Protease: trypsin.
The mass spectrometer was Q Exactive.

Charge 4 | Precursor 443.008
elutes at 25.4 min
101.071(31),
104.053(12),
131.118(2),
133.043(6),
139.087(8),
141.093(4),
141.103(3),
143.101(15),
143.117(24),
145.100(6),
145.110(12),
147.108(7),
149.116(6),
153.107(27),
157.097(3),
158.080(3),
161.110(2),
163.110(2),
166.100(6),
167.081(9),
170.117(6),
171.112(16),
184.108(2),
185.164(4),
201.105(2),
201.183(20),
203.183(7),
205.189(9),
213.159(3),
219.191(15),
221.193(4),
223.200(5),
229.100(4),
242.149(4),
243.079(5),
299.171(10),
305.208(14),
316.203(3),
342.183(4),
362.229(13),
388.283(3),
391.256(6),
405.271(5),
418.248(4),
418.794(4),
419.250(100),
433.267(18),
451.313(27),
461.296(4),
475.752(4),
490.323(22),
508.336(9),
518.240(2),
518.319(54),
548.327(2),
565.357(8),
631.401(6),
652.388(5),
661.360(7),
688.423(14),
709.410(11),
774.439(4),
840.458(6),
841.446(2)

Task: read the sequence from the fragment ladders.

For the precursor at m/z 443.008 in charge state 4+, the neutral mass is 1768.003 Da.

Take water plus a proton (19.018) as the start and read the y series from the C-terminus:
y1 451.313: +432.295 = K(+304.21)
y2 565.357: +114.044 = N
y3 652.388: +87.031 = S
y4 709.410: +57.022 = G
y5 840.458: +131.048 = M
Interval from the last y ion to the full peptide (MH+): 928.55 = a gap (residues unknown)

Start at 1.007 (a proton) and follow the b series from the N-terminus:
b1 419.250: +418.243 = N with the terminal +304.21
b2 518.319: +99.069 = V
b3 631.401: +113.082 = L/I
b4 688.423: +57.022 = G

Joining the ladders at b 688.423 and y 840.458: 241.14 = maybe L/I + Q; order not shown

Together the steps give [+304.2054]-NVLG[241.14]MGSNK[+304.2054], with each open stretch written as its mass. L = Leu or Ile.

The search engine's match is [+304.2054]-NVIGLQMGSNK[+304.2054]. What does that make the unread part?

LQ weighs 241.143, for the gap of 241.14.
Its calculated mass is 1768.013 Da, and the precursor gives 1768.003.

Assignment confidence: very high, 99%
Peaks accounted for: 451.313 y1; 565.357 y2; 652.388 y3; 709.410 y4; 840.458 y5; 419.250 b1; 518.319 b2; 631.401 b3; 688.423 b4; 548.327 y2-17; 475.752 y6-18^2; 391.256 a1; 490.323 a2; 143.117 int(IG-28); 171.112 int(IG); 185.164 int(VI-28); 213.159 int(VI); 242.149 int(LQ); 299.171 int(GLQ); 101.071 Q immonium; 104.053 M immonium; 305.208 whole tag